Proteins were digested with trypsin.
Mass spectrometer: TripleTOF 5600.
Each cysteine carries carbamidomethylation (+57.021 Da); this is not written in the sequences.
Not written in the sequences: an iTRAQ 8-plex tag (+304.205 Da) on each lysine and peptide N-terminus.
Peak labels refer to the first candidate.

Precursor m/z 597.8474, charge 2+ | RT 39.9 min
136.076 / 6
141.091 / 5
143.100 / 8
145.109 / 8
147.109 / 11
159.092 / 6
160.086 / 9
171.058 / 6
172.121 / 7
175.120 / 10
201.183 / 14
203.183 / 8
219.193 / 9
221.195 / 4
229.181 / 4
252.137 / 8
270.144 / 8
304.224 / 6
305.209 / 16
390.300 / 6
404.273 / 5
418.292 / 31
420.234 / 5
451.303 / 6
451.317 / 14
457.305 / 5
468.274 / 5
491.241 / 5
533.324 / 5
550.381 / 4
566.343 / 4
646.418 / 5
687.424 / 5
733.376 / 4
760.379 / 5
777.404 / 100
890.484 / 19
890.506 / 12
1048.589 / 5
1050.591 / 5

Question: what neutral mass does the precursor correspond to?
M = (m/z − 1.00728) × 2 = 1193.680 Da.

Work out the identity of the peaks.
175.120 is y1 | 777.404 is y6 | 418.292 is b1 | 687.424 is b4 | 491.241 is y3-NH3 | 760.379 is y6-NH3 | 390.300 is a1 | 270.144 is int. PTA | 159.092 is Imm-W

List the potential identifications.
IPTAWFR
Confidence in the match: 0.85
Other contenders: none found

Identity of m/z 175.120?
The m/z 175.120 peak is y1, meaning the last residue (R), charge 1+.

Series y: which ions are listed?
y1 and y6.